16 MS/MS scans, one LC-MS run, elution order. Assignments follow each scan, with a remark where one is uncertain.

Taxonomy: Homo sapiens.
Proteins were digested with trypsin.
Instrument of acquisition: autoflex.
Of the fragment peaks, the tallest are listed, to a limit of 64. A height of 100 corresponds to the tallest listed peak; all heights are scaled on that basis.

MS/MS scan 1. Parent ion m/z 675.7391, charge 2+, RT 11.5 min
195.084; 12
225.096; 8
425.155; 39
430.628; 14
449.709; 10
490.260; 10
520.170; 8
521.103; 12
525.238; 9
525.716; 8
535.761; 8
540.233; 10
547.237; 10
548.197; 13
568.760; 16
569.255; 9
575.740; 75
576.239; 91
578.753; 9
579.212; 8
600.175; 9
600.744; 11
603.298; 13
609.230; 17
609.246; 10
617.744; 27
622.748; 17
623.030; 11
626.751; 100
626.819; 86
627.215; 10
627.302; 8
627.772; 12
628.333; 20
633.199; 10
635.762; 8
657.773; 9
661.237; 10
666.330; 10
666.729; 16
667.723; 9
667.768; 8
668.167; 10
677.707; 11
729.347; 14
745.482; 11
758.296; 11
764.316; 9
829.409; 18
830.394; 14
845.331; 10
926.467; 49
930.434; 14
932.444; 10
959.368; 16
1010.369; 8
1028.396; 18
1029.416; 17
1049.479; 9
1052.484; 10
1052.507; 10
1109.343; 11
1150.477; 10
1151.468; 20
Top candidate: SHS[Phospho]NSS[Phospho]TLSDR
How sure: low
Other possibilities: SHS[Phospho]NSST[Phospho]LSDR (very low); SHS[Phospho]NSSTLS[Phospho]DR (very low); SHS[Phospho]NS[Phospho]STLSDR (very low)
Same sequence; the site is what is uncertain.
Measured neutral mass: 1349.464 Da
Fragment assignments (top candidate): 490.260: y4 | 758.296: y6 | 845.331: y7 | 959.368: y8 | 225.096: b2 | 1028.396: y9-98 | 1109.343: y9-17 | 626.751: precursor-98^2+ | 666.729: precursor-18^2+

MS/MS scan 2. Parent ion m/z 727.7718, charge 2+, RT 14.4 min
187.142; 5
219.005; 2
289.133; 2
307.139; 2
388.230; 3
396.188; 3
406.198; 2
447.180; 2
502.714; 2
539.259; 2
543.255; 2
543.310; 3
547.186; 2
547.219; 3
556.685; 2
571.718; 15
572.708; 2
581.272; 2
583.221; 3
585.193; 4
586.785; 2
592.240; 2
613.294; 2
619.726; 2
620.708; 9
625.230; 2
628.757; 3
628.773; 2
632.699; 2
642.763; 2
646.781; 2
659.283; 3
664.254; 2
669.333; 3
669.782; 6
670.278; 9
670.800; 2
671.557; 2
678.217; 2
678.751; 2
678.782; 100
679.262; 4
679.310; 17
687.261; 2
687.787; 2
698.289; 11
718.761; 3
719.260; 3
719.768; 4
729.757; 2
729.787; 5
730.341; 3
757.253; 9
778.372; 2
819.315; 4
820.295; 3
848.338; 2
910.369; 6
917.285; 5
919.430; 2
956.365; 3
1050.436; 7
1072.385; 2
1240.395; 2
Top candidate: TIADHC[Carbamidomethyl]PDS[Phospho]AC[Carbamidomethyl]K
How sure: high
Mods: carbamidomethylation on C6, phosphorylation on S9 and carbamidomethylation on C11
Molecular formula: C54H88N17O24PS2
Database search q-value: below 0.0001
Measured neutral mass: 1453.529 Da
Fragment assignments: 307.139: y2 | 757.253: y6 | 917.285: y7 | 585.193: y9^2+ | 1240.395: y10 | 620.708: y10^2+ | 698.289: b6 | 910.369: b8 | 289.133: y2-18 | 659.283: y6-98 | 819.315: y7-98 | 956.365: y8-98 | 571.718: y10-98^2+ | 1050.436: b10-98 | 187.142: a2 | 678.782: precursor-98^2+ | 718.761: precursor-18^2+ | 719.260: precursor-17^2+ | 719.768: precursor-17^2+ 13C

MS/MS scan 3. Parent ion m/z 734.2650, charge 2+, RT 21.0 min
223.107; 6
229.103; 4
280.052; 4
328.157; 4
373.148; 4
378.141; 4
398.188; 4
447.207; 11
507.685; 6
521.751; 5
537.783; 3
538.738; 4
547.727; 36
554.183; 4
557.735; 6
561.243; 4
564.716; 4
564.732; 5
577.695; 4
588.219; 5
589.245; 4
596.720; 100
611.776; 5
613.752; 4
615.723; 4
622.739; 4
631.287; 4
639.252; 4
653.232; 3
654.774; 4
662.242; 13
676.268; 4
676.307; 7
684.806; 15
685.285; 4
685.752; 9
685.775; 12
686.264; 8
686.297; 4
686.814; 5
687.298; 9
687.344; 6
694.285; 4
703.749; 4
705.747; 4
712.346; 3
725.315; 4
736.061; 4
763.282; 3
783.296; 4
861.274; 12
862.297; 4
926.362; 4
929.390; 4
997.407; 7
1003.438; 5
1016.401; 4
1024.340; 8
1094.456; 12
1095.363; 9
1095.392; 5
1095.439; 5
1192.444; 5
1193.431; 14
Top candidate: GSMPAYS[Phospho]GNNM[Oxidation]DK
How sure: high
Mods: phosphorylation on S7 and oxidation on M11
Molecular formula: C55H87N16O25PS2
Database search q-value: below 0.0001
Measured neutral mass: 1466.515 Da
Fragment assignments: 694.285: y6 | 861.274: y7 | 1024.340: y8 | 1095.392: y9 | 1192.444: y10 | 596.720: y10^2+ | 662.242: y11^2+ | 705.747: y12^2+ | 373.148: b4 | 926.362: y8-98 | 997.407: y9-98 | 1094.456: y10-98 | 547.727: y10-98^2+ | 653.232: y11-18^2+ | 589.245: b6-18 | 676.268: b7-98 | 685.285: precursor-98^2+ | 229.103: int MP

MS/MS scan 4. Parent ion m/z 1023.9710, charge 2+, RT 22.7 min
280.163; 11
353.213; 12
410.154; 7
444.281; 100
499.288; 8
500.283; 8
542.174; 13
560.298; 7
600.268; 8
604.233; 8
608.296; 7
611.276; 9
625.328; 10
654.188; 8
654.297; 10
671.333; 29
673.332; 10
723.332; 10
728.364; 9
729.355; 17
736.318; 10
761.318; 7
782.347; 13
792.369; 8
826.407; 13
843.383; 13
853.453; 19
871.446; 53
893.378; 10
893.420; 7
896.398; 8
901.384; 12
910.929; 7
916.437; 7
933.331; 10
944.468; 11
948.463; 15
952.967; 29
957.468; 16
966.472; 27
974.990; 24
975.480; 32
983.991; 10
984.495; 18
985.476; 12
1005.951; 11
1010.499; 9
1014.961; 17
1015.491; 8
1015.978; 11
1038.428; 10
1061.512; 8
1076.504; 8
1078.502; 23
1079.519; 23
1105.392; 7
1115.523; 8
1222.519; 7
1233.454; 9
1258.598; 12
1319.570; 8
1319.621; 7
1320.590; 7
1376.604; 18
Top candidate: KELQGDGPPSS[Phospho]PTNDPTVK
How sure: fairly high
Other possibilities: KELQGDGPPS[Phospho]SPTNDPTVK (very low)
Same sequence; the site is what is uncertain.
Mods: phosphorylation on S11
Molecular formula: C83H136N23O35P
Measured neutral mass: 2045.927 Da
Fragment assignments (top candidate): 444.281: y4 | 871.446: y8 | 1222.519: y11 | 1319.570: y12 | 1376.604: y13 | 499.288: b4 | 671.333: b6 | 728.364: b7 | 901.384: b17^2+ | 853.453: y8-18 | 910.929: y18-98^2+ | 353.213: b3-18 | 654.297: b6-17 | 1078.502: b11-98 | 736.318: b14-17^2+ | 974.990: precursor-98^2+ | 1014.961: precursor-18^2+

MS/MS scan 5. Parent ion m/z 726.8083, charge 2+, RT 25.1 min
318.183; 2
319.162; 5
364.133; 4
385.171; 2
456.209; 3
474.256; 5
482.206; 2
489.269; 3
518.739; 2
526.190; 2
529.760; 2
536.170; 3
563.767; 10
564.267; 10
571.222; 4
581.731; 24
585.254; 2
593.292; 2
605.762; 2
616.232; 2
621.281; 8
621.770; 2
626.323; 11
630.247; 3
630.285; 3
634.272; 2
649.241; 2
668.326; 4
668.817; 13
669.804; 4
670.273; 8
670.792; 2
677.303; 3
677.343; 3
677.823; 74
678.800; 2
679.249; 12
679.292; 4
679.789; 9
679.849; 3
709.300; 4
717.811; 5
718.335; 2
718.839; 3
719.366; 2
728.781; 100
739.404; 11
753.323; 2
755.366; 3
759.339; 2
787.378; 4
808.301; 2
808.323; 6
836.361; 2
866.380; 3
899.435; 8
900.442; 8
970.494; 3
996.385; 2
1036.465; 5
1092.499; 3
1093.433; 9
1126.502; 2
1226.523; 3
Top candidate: LDS[Phospho]SAC[Carbamidomethyl]LHAVGDK
How sure: low
Other possibilities: LDSS[Phospho]AC[Carbamidomethyl]LHAVGDK (low)
Same sequence; the site is what is uncertain.
Measured neutral mass: 1451.602 Da
Fragment assignments (top candidate): 319.162: y3 | 489.269: y5 | 626.323: y6 | 739.404: y7 | 899.435: y8 | 970.494: y9 | 670.273: y12^2+ | 563.767: y11-98^2+ | 621.281: y12-98^2+ | 385.171: b4-98 | 456.209: b5-98 | 536.170: b5-18 | 616.232: b6-98 | 866.380: b8-98 | 518.739: b10-98^2+ | 677.823: precursor-98^2+ | 717.811: precursor-18^2+ | 564.267: y11-98^2+ 13C | 900.442: y8 13C

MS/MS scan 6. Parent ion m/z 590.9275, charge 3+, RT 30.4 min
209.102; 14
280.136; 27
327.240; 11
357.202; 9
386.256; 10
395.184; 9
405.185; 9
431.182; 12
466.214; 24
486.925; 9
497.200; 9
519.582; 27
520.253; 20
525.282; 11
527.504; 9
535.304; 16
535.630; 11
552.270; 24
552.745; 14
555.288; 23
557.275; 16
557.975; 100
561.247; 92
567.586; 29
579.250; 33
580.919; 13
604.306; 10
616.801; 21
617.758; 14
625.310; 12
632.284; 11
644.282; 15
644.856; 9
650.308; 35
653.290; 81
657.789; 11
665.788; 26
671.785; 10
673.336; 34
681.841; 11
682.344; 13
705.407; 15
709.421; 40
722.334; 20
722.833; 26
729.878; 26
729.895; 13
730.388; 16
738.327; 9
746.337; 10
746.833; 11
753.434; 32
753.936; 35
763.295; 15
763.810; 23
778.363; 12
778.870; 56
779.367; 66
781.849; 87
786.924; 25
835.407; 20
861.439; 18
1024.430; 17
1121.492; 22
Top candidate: AHAWPSPYKDY[Phospho]EVK
How sure: low
Other possibilities: AHAWPSPY[Phospho]KDYEVK (low)
Same sequence; the site is what is uncertain.
Measured neutral mass: 1769.761 Da
Fragment assignments (top candidate): 1024.430: y7 | 1121.492: y8 | 561.247: y8^2+ | 653.290: y10^2+ | 746.337: y11^2+ | 781.849: y12^2+ | 209.102: b2 | 280.136: b3 | 466.214: b4 | 650.308: b6 | 552.745: y8-17^2+ | 644.282: y10-18^2+ | 632.284: b6-18 | 395.184: int HAW | 746.833: y11^2+ 13C

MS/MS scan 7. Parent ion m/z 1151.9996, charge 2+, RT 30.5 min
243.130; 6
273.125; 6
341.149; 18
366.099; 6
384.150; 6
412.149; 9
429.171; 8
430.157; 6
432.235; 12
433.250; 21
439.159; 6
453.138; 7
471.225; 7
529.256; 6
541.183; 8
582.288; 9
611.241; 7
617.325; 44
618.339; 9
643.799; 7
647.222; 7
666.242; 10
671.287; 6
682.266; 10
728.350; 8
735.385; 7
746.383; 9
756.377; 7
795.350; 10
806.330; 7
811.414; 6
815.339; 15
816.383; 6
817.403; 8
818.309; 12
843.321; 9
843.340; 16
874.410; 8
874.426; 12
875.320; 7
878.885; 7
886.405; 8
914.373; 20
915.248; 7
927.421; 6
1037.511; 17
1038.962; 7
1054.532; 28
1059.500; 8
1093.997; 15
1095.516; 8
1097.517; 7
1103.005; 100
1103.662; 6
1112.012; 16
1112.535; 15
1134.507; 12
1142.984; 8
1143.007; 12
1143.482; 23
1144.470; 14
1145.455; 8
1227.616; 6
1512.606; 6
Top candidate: RDS[Phospho]LGAYASQDANEQGQDLGK
How sure: fairly high
Mods: phosphorylation on S3
Molecular formula: C90H144N29O40P
Measured neutral mass: 2301.985 Da
Fragment assignments: 617.325: y6 | 874.426: y8 | 1059.500: y10 | 843.340: b7 | 914.373: b8 | 728.350: y7-17 | 815.339: a7 | 1103.005: precursor-98^2+ | 1142.984: precursor-18^2+ | 1143.482: precursor-17^2+ | 429.171: int QDAN | 430.157: int DANE | 453.138: int DS[Phospho]LG

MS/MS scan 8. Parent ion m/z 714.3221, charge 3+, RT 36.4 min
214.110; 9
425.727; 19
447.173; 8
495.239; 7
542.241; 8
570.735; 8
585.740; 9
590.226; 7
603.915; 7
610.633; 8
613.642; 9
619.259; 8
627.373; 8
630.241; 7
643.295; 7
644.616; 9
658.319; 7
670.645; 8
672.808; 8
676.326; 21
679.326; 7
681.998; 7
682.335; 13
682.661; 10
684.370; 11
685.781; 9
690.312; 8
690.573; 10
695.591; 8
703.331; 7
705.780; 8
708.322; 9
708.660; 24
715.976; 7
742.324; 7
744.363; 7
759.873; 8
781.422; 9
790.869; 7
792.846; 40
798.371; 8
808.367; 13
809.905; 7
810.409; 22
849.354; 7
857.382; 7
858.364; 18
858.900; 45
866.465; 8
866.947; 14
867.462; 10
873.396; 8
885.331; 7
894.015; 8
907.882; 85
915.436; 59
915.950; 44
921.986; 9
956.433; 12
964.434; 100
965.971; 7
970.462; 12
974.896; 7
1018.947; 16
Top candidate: NVLTEESVVRES[Phospho]KS[Phospho]FTR
How sure: low
Other possibilities: NVLTEESVVRESKS[Phospho]FT[Phospho]R (very low); NVLTEESVVRES[Phospho]KSFT[Phospho]R (very low)
Same sequence; the site is what is uncertain.
Measured neutral mass: 2139.944 Da
Fragment assignments (top candidate): 590.226: y4 | 885.331: y6 | 585.740: y8^2+ | 792.846: y12^2+ | 907.882: y14^2+ | 964.434: y15^2+ | 643.295: y15^3+ | 679.326: y11-98^2+ | 808.367: y13-98^2+ | 858.900: y14-98^2+ | 915.436: y15-98^2+ | 703.331: b12-18^2+ | 708.322: precursor-18^3+ | 708.660: precursor-17^3+ | 447.173: int TEES

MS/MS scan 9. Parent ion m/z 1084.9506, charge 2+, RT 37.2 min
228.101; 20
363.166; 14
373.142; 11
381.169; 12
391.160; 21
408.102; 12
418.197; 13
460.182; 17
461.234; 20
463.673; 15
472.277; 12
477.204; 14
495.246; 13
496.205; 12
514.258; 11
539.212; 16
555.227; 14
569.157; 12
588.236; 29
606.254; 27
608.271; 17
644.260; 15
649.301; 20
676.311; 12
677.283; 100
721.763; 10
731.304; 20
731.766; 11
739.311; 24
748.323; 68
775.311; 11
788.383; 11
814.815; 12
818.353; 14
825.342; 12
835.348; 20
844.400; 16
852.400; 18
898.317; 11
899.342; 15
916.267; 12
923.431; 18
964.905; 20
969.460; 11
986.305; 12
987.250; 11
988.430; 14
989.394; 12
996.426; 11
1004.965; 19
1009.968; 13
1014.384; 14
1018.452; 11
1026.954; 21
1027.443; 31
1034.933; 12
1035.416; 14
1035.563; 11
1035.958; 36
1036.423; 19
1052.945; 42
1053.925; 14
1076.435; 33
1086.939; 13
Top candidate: KSSLDSNS[Phospho]SEMAIMM[Oxidation]GADAK
How sure: very low
Other possibilities: KSSLDSNSS[Phospho]EMAIMM[Oxidation]GADAK (very low); KSSLDS[Phospho]NSSEMAIMM[Oxidation]GADAK (very low); KS[Phospho]SLDSNSSEMAIMM[Oxidation]GADAK (very low)
Same sequence; the site is what is uncertain.
Measured neutral mass: 2167.887 Da
Fragment assignments (top candidate): 461.234: y5 | 608.271: y6 | 739.311: y7 | 852.400: y8 | 923.431: y9 | 899.342: b8 | 1035.958: precursor-98^2+ | 1052.945: precursor-64^2+ | 1076.435: precursor-17^2+

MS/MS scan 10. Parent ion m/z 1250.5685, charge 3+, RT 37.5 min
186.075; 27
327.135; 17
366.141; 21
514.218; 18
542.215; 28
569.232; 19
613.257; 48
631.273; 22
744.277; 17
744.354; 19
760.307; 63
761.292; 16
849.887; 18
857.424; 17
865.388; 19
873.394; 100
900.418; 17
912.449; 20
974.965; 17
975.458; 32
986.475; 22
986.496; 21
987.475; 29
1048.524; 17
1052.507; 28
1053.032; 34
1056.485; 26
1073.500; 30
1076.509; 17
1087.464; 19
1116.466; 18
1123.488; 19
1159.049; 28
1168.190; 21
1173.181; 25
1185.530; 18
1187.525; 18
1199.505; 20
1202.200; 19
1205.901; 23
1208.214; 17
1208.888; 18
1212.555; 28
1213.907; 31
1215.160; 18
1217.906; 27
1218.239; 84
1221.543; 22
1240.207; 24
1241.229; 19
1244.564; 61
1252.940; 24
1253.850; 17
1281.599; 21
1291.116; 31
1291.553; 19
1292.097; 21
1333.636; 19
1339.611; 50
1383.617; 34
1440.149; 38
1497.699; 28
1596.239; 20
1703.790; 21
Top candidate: ESQNTAEIISPPSPDRPPHSQTSGSC[Carbamidomethyl]YYHVIS[Phospho]K
How sure: very low
Other possibilities: ESQNTAEIISPPS[Phospho]PDRPPHSQTSGSC[Carbamidomethyl]YYHVISK (very low); ESQNTAEIISPPSPDRPPHSQTSGS[Phospho]C[Carbamidomethyl]YYHVISK (very low)
Same sequence; the site is what is uncertain.
Measured neutral mass: 3748.684 Da
Fragment assignments (top candidate): 631.273: b6 | 760.307: b7 | 873.394: b8 | 986.475: b9 | 1073.500: b10 | 1383.617: y12-98 | 1333.636: y24-98^2+ | 327.135: b3-18 | 542.215: b5-18 | 613.257: b6-18 | 1056.485: b10-17 | 1292.097: b25-18^2+ | 1217.906: precursor-98^3+ | 1244.564: precursor-18^3+ | 1218.239: precursor-98^3+ 13C

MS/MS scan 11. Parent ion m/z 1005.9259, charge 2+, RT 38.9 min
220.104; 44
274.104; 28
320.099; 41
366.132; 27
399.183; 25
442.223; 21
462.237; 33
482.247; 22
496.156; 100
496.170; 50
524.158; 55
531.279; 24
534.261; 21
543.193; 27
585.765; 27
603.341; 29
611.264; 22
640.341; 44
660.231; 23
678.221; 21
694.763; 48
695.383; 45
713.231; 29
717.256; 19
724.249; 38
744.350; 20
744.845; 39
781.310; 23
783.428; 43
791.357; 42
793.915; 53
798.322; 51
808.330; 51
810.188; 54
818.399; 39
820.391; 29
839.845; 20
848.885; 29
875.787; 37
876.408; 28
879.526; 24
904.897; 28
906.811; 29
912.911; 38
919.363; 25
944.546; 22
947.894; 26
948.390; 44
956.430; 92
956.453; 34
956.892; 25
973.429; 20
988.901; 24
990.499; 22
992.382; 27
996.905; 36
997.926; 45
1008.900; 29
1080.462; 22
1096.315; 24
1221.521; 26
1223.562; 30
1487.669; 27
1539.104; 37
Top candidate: C[Carbamidomethyl]S[Phospho]PVPGLSSSPS[Phospho]GSPLHGK
How sure: very low
Other possibilities: C[Carbamidomethyl]S[Phospho]PVPGLSSS[Phospho]PSGSPLHGK (very low); C[Carbamidomethyl]S[Phospho]PVPGLS[Phospho]SSPSGSPLHGK (very low); C[Carbamidomethyl]S[Phospho]PVPGLSS[Phospho]SPSGSPLHGK (very low)
Same sequence; the site is what is uncertain.
Measured neutral mass: 2009.837 Da
Fragment assignments (top candidate): 695.383: y7 | 1487.669: y15 | 744.350: y15^2+ | 524.158: b4 | 678.221: b6 | 660.231: b6-18 | 996.905: precursor-18^2+

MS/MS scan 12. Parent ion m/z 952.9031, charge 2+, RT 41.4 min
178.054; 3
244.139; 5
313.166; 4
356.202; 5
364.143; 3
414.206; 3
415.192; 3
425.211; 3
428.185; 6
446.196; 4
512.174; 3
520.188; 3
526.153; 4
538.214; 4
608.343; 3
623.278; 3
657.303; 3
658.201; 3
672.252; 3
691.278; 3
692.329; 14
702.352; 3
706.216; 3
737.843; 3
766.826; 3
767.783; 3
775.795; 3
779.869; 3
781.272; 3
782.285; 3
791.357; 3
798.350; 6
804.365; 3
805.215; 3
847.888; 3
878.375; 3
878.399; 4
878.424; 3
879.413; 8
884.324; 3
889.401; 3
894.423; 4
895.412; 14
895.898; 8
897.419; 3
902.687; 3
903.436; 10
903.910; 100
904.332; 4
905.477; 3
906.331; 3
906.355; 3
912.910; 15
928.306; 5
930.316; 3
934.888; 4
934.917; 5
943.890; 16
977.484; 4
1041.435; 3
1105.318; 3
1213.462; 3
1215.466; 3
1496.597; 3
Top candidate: RSS[Phospho]DSWEVWGSASTNR
How sure: low
Other possibilities: RSSDS[Phospho]WEVWGSASTNR (very low)
Same sequence; the site is what is uncertain.
Measured neutral mass: 1903.792 Da
Fragment assignments (top candidate): 692.329: y7 | 878.399: y8 | 977.484: y9 | 244.139: b2 | 928.306: b7 | 1213.462: b9 | 313.166: b3-98 | 428.185: b4-98 | 781.272: b6-18 | 903.910: precursor-98^2+ | 943.890: precursor-18^2+

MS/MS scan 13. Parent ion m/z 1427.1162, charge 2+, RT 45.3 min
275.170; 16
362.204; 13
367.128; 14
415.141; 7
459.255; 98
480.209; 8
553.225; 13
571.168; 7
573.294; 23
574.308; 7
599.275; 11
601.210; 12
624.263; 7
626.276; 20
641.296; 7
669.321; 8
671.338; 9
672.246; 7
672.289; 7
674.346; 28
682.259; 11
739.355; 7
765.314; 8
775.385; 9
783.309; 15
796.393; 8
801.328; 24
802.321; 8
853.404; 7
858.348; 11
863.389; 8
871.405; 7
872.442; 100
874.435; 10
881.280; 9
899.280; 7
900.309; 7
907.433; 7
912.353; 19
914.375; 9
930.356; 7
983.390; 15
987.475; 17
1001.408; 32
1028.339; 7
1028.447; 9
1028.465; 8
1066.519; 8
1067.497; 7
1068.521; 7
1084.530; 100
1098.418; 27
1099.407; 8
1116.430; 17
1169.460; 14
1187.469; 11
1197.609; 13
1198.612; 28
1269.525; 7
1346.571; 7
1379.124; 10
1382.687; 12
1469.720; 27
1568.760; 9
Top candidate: EEGS[Phospho]LSDTEADAVSGQLPDPTTNPSAGK
How sure: low
Other possibilities: EEGSLS[Phospho]DTEADAVSGQLPDPTTNPSAGK (low); EEGSLSDT[Phospho]EADAVSGQLPDPTTNPSAGK (very low)
Same sequence; the site is what is uncertain.
Measured neutral mass: 2852.218 Da
Fragment assignments (top candidate): 275.170: y3 | 362.204: y4 | 459.255: y5 | 573.294: y6 | 674.346: y7 | 775.385: y8 | 872.442: y9 | 987.475: y10 | 1084.530: y11 | 1197.609: y12 | 1382.687: y14 | 1469.720: y15 | 1568.760: y16 | 1028.339: b9 | 1066.519: y11-18 | 1067.497: y11-17 | 801.328: b8-98 | 881.280: b8-18 | 930.356: b9-98 | 1001.408: b10-98 | 1116.430: b11-98 | 1187.469: b12-98 | 626.276: int PDPTTN

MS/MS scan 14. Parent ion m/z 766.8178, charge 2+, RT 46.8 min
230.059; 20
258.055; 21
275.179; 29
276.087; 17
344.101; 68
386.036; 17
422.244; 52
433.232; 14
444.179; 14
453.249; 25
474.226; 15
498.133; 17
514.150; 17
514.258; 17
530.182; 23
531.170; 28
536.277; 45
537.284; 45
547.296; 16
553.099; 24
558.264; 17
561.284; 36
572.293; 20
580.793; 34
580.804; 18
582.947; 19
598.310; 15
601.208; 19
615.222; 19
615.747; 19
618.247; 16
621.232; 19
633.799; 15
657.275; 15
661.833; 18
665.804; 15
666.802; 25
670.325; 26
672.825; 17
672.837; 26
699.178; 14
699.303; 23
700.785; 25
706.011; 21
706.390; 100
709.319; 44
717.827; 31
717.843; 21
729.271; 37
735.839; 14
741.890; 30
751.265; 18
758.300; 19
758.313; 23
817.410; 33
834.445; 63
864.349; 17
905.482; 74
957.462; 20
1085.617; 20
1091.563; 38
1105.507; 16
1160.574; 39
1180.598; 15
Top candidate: NC[Carbamidomethyl]S[Phospho]WAQGLNFQK
How sure: high
Mods: carbamidomethylation on C2 and phosphorylation on S3
Molecular formula: C63H94N19O22PS
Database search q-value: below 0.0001
Measured neutral mass: 1531.621 Da
Fragment assignments: 422.244: y3 | 536.277: y4 | 706.390: y6 | 834.445: y7 | 905.482: y8 | 453.249: y8^2+ | 1091.563: y9 | 817.410: y7-17 | 1160.574: y10-98 | 580.793: y10-98^2+ | 700.785: y11-18^2+ | 258.055: b2-17 | 344.101: b3-98 | 530.182: b4-98 | 601.208: b5-98 | 729.271: b6-98 | 717.827: precursor-98^2+ | 758.313: precursor-17^2+

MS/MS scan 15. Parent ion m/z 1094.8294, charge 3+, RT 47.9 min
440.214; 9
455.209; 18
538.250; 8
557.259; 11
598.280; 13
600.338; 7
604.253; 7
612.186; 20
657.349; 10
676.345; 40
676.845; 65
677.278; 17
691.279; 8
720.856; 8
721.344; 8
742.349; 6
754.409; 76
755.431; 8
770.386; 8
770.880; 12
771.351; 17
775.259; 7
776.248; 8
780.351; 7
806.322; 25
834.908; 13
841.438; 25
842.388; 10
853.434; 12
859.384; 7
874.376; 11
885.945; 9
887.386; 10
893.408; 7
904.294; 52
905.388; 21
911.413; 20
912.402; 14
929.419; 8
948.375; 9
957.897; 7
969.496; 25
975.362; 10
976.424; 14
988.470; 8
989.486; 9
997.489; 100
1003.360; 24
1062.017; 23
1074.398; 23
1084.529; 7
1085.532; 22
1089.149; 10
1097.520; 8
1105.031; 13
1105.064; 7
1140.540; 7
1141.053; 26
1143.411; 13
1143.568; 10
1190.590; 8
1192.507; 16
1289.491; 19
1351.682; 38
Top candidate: VDS[Phospho]TEYEVASQPEVETSPLGDGASPGPEQVK
How sure: medium
Other possibilities: VDST[Phospho]EYEVASQPEVETSPLGDGASPGPEQVK (very low)
Same sequence; the site is what is uncertain.
Measured neutral mass: 3281.466 Da
Fragment assignments (top candidate): 600.338: y5 | 657.349: y6 | 754.409: y7 | 841.438: y8 | 969.496: y10 | 1084.529: y11 | 1351.682: y14 | 676.345: y14^2+ | 770.386: y16^2+ | 834.908: y17^2+ | 997.489: y20^2+ | 1105.031: y22^2+ | 1140.540: y23^2+ | 612.186: b5 | 775.259: b6 | 904.294: b7 | 1003.360: b8 | 1074.398: b9 | 1289.491: b11 | 988.470: y20-18^2+ | 677.278: b6-98 | 806.322: b7-98 | 905.388: b8-98 | 976.424: b9-98 | 1143.411: b10-18 | 975.362: a8 | 1089.149: precursor-17^3+ | 440.214: int PLGDG | 676.845: y14^2+ 13C

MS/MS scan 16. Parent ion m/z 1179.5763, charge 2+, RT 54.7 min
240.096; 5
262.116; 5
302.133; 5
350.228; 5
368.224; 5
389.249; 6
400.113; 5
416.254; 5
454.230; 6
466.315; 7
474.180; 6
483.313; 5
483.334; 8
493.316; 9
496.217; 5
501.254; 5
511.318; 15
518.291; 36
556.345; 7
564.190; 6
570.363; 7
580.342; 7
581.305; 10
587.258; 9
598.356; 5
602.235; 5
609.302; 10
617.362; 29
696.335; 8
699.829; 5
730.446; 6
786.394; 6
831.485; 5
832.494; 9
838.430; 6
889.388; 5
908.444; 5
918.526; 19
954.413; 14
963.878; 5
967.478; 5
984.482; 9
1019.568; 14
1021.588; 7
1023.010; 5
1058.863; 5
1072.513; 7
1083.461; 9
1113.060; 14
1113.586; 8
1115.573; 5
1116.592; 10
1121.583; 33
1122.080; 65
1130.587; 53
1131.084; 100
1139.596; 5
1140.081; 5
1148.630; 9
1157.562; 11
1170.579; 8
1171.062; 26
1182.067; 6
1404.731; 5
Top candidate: KS[Phospho]SLLSEEQQETSTLVETIR
How sure: low
Other possibilities: KSS[Phospho]LLSEEQQETSTLVETIR (very low)
Same sequence; the site is what is uncertain.
Measured neutral mass: 2357.138 Da
Fragment assignments (top candidate): 389.249: y3 | 518.291: y4 | 617.362: y5 | 730.446: y6 | 831.485: y7 | 918.526: y8 | 1019.568: y9 | 1148.630: y10 | 1404.731: y12 | 496.217: b4 | 609.302: b5 | 696.335: b6 | 954.413: b8 | 1023.010: y18-18^2+ | 511.318: b5-98 | 598.356: b6-98 | 984.482: b9-98 | 581.305: a5 | 1130.587: precursor-98^2+ | 1170.579: precursor-18^2+ | 1171.062: precursor-17^2+ | 474.180: int SEEQ | 1131.084: precursor-98^2+ 13C